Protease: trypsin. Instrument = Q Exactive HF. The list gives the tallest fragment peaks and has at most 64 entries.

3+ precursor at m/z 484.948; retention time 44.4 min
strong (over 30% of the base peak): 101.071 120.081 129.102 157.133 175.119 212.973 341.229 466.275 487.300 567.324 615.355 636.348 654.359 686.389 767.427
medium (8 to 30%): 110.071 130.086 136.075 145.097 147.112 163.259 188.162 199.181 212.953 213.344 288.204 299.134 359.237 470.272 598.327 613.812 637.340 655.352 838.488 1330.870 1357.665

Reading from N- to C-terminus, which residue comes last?
Arginine, R.

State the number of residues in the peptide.
13 residues long.

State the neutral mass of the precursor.
It is 1451.822 Da, since (m/z − 1.00728) × 3 gives that value.

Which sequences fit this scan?
RALPESLAQQALR (confident, 99%)

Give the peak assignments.
Q immonium = 101.071, y1+ = 175.119, y2+ = 288.204, b3+ = 341.229, y3+ = 359.237, y4-NH3+ = 470.272, y4+ = 487.300, b5+ = 567.324, y5-NH3+ = 598.327, y5+ = 615.355, b6-H2O+ = 636.348, b6-NH3+ = 637.340, b6+ = 654.359, y6+ = 686.389, b7+ = 767.427, b8+ = 838.488

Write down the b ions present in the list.
b3, b5, b6, b7 and b8.

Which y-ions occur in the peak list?
y1, y2, y3, y4, y5 and y6.

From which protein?
N(G),N(G)-dimethylarginine dimethylaminohydrolase 1 (DDAH1, P56965), residues 19 to 31.

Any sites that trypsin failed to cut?
n = 1; after R1.